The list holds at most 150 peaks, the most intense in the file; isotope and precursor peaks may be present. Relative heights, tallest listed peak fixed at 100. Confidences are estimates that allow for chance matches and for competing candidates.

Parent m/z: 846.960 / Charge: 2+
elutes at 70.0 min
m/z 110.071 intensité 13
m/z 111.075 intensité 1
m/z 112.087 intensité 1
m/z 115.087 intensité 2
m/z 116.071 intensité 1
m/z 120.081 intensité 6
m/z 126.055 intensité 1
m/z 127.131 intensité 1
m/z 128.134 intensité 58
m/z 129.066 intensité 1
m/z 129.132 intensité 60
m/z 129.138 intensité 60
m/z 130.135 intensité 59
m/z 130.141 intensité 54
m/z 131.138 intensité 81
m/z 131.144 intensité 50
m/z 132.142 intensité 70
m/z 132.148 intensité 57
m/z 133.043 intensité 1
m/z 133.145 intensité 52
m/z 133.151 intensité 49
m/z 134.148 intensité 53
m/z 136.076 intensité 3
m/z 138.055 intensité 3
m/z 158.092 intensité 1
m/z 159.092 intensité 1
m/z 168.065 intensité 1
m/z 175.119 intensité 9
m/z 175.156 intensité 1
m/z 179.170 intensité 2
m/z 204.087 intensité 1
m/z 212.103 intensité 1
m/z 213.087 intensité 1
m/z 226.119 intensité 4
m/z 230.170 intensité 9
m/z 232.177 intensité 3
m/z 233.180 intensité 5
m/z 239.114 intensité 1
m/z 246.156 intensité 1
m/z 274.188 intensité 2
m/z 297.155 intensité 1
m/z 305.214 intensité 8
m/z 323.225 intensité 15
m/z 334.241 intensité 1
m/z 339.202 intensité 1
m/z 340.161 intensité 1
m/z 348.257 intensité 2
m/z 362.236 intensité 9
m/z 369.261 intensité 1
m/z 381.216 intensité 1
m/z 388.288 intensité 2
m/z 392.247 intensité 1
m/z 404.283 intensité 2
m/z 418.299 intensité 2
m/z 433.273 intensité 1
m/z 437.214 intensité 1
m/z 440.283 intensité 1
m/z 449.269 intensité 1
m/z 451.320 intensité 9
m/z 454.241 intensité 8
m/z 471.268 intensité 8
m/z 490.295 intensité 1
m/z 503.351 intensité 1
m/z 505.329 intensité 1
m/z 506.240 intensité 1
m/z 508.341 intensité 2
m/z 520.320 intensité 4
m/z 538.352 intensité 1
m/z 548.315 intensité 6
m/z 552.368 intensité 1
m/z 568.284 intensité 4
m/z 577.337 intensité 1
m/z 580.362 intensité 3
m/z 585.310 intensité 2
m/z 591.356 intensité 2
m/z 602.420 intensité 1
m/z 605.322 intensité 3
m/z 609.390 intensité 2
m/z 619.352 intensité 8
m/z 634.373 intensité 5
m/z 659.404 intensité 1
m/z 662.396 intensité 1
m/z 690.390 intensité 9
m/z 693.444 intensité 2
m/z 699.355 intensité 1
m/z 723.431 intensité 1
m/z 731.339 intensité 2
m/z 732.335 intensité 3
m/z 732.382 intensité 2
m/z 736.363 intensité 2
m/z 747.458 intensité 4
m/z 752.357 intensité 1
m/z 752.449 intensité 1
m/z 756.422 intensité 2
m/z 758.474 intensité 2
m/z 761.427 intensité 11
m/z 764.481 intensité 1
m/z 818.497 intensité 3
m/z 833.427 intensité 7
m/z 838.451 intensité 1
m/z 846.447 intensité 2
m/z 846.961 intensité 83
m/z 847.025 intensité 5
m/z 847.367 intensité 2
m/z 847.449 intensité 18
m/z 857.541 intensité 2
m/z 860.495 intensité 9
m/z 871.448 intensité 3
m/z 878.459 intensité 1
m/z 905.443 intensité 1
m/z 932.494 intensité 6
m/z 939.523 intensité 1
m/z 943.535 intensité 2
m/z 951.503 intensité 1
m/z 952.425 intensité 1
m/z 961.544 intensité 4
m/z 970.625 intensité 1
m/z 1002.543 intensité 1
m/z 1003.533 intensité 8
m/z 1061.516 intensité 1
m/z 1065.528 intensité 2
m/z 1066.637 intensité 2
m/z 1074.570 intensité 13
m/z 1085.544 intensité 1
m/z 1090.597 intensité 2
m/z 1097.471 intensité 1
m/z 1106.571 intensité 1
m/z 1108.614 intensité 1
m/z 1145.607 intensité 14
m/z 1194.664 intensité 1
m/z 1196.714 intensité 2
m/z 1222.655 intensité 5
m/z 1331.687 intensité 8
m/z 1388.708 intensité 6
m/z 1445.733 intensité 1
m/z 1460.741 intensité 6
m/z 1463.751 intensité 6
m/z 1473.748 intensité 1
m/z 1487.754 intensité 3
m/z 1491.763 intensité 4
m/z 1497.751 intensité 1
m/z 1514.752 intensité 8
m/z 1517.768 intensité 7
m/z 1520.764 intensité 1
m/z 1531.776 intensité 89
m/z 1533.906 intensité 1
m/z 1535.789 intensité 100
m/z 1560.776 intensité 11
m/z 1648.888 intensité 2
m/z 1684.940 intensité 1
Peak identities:
846.961 parent 2+
131.138 reporter
132.142 reporter
129.132 reporter
129.138 reporter
130.135 reporter
128.134 reporter
132.148 reporter
130.141 reporter
134.148 reporter
133.145 reporter
131.144 reporter
133.151 reporter
1145.607 y11
1074.570 y10
761.427 b5
175.119 y1
690.390 b4
362.236 b1
860.495 b6
305.214 tag ion
1003.533 y9
619.352 b3
471.268 y4
1331.687 y12
454.241 y4-NH3
833.427 y7
548.315 b2
120.081 imm(F)
932.494 y8
1222.655 b9
520.320 a2
568.284 y5-NH3
961.544 b7
943.535 b7-H2O
585.310 y5
1090.597 b8-H2O
732.382 y6
591.356 a3
297.155 int PQA
158.092 y1-NH3
1108.614 b8
838.451 parent-NH3 2+
127.131 reporter
662.396 a4
340.161 int NPQ
159.092 imm(W)
246.156 y2
112.087 imm(R-NH3)
1194.664 a9
334.241 a1
Proposed peptide: (tmtpro)-GWAAAVTFNPQAR
Conf.: almost certain
Modifications: a TMTpro tag on the N-terminus; Formula: C71[13C]7H118N20[15N]2O20; Bonds covered: 11 of 12; Source protein: Phosphoribosylformylglycinamidine synthase (Pfas, D4AB17); Position in protein: 1127-1139; Neutral mass: 1691.905 Da; Order not shown by the fragments: P10-Q11

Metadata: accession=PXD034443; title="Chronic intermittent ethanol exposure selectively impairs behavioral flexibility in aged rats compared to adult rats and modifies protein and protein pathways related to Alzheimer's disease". Sample species: Rattus norvegicus. Sample details: material: hippocampus; time: aged (70 weeks old at start); tmt mix: ethanol gavage and water gavage rats; fraction: 16. Protease: trypsin. The instrument in this experiment was Q Exactive HF.